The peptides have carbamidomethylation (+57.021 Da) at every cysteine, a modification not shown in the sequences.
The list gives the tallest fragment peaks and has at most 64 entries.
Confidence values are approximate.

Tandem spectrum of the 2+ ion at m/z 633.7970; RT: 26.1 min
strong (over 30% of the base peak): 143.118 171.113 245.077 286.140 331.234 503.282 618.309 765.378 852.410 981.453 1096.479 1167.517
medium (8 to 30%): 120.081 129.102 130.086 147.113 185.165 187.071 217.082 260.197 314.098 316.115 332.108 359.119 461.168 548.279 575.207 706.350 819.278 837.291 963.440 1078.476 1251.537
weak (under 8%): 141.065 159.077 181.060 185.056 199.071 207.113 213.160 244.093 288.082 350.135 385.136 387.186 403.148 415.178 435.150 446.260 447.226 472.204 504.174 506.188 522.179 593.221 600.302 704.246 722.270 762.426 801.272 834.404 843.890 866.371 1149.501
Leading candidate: VADESFDGDALK
Match probability: 99%
Elemental formula: C54H83N13O22 | Intensity explained: 84% | Bond coverage: 11 of 11
Interpreted peaks: y1 +K at 147.113 | y2 +L at 260.197 | y3 +A at 331.234 | y4 +D at 446.260 | y5 +G at 503.282 | y6 +D at 618.309 | y7 +F at 765.378 | y8 +S at 852.410 | y9 +E at 981.453 | y10 +D at 1096.479 | y11 +A at 1167.517 | b2 +VA at 171.113 | b3 +D at 286.140 | b4 +E at 415.178 | y1-H2O at 129.102 | y1-NH3 at 130.086 | y6-H2O at 600.302 | y8-H2O at 834.404 | y9-H2O at 963.440 | y10-H2O at 1078.476 | y11-H2O at 1149.501 | a2 at 143.118 | a4 at 387.186 | internal AD-CO at 159.077 | internal AD at 187.071 | internal ES-H2O at 199.071 | internal ES at 217.082 | internal GDA at 244.093 | internal DE at 245.077 | internal DGD at 288.082 | internal DES-H2O at 314.098 | internal ADE at 316.115 | internal DES at 332.108 | internal SFD at 350.135 | internal DGDA at 359.119 | internal ADES at 403.148 | internal FDGD at 435.150 | imm. F at 120.081

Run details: The proteins underwent trypsin digestion. Instrument: Q Exactive HF; fragmentation: HCD.